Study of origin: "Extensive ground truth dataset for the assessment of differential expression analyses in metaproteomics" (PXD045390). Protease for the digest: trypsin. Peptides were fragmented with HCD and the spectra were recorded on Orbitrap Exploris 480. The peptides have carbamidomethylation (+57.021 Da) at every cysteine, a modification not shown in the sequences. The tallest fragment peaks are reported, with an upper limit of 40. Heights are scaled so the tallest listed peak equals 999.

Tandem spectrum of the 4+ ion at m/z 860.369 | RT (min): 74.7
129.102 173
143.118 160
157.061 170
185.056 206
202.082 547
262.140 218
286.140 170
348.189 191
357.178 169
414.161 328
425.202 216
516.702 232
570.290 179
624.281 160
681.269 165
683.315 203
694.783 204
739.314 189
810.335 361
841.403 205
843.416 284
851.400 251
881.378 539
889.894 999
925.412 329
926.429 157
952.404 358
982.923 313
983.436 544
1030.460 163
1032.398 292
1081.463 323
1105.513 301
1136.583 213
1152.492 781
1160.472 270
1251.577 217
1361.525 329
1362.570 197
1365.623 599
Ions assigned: 129.10: y1-H2O+; 185.06: b2-NH3+; 202.08: b2+; 262.14: y2+; 286.14: int GLD; 357.18: int DAGL; 414.16: int PDSN; 425.20: y3+; 681.27: b13++; 683.32: y11++; 881.38: y15-NH3++; 889.89: y15++; 925.41: y16++; 982.92: y17++; 1105.51: y9+; 1152.49: y21-NH3++; 1361.53: b13+; 1365.62: y11+
Plausible peptides:
  SNPPHEPDEDDAGLDAPDSNPYGMQNHLYDK [fairly high]
Theoretical neutral mass: 3437.4379 Da
Intensity explained: 55%
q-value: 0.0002
Precursor neutral mass: 3437.447 Da
Order taken from the database: S1-N2, P3-G13, P17-N20, P21-Y22, G23-L28, D30-K31